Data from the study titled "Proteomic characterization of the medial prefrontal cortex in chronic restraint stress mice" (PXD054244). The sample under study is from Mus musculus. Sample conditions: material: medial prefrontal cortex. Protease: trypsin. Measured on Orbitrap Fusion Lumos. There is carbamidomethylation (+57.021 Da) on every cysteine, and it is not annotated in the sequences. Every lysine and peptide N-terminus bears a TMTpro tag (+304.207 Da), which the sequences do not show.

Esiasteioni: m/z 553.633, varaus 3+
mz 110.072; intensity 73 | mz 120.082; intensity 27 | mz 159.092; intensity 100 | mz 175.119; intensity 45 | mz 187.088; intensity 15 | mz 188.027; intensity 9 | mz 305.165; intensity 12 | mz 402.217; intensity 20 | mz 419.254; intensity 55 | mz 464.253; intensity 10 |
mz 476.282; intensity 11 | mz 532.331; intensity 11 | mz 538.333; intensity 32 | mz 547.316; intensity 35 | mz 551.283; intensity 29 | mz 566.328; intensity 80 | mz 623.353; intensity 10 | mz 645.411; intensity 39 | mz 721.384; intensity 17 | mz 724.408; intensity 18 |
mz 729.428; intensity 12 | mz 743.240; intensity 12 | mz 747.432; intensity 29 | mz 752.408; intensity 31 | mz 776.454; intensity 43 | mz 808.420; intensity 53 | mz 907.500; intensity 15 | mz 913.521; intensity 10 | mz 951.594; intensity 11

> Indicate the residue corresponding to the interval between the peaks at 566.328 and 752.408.
Between the peaks lies a gap of 186.080, matching tryptophan (W), for which the residue mass is 186.079.

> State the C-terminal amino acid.
R = arginine.

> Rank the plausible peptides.
NFWVSGLSSTTR, 99%

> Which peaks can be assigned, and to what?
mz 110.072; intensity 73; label ? | mz 120.082; intensity 27; label F immonium | mz 159.092; intensity 100; label W immonium | mz 175.119; intensity 45; label y1 | mz 187.088; intensity 15; label ? | mz 188.027; intensity 9; label ? | mz 305.165; intensity 12; label ? | mz 402.217; intensity 20; label ? | mz 419.254; intensity 55; label b1 | mz 464.253; intensity 10; label y4 |
mz 476.282; intensity 11; label ? | mz 532.331; intensity 11; label ? | mz 538.333; intensity 32; label a2 | mz 547.316; intensity 35; label ? | mz 551.283; intensity 29; label y5 | mz 566.328; intensity 80; label b2 | mz 623.353; intensity 10; label ? | mz 645.411; intensity 39; label ? | mz 721.384; intensity 17; label y7 | mz 724.408; intensity 18; label a3 |
mz 729.428; intensity 12; label ? | mz 743.240; intensity 12; label ? | mz 747.432; intensity 29; label ? | mz 752.408; intensity 31; label b3 | mz 776.454; intensity 43; label ? | mz 808.420; intensity 53; label y8 | mz 907.500; intensity 15; label y9 | mz 913.521; intensity 10; label ? | mz 951.594; intensity 11; label ?
Probable second peptide in the scan: GGGAISHMLLPFR, 3+, precursor 553.98. Ions: 476.282 (b3) | 547.316 (b4) | 645.411 (y5) | 747.432 (b6) | 776.454 (y6)